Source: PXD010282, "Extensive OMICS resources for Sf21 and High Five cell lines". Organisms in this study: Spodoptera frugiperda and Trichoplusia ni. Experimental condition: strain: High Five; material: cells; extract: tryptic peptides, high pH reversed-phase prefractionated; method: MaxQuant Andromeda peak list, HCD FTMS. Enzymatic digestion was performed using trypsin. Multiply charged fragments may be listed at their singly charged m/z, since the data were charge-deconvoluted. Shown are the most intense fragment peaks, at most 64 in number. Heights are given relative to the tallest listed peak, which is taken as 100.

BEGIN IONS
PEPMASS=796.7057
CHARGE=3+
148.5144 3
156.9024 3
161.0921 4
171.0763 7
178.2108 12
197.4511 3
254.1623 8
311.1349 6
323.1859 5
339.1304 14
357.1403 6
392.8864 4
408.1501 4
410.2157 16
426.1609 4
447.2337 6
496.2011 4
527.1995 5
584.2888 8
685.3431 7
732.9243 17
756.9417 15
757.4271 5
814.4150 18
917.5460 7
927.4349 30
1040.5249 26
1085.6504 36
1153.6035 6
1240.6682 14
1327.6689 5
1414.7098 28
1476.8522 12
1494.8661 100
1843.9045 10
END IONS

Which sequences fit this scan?
[Gln->pyro-Glu]-QGSTSTSENVSSSIINQTHGSQR 99%

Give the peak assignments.
b4-H2O (339.1304) | b4 (357.1403) | b5-H2O (426.1609) | y4 (447.2337) | b6-H2O (527.1995) | y5 (584.2888) | y6 (685.3431) | y15++ (814.4150) | y8 (927.4349) | y9 (1040.5249) | y10 (1153.6035) | y12 (1327.6689) | y13 (1414.7098) | y17 (1843.9045)

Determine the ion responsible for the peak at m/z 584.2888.
You are looking at y5 at m/z 584.2888, which corresponds to the last 5 residues (HGSQR), charge 1+.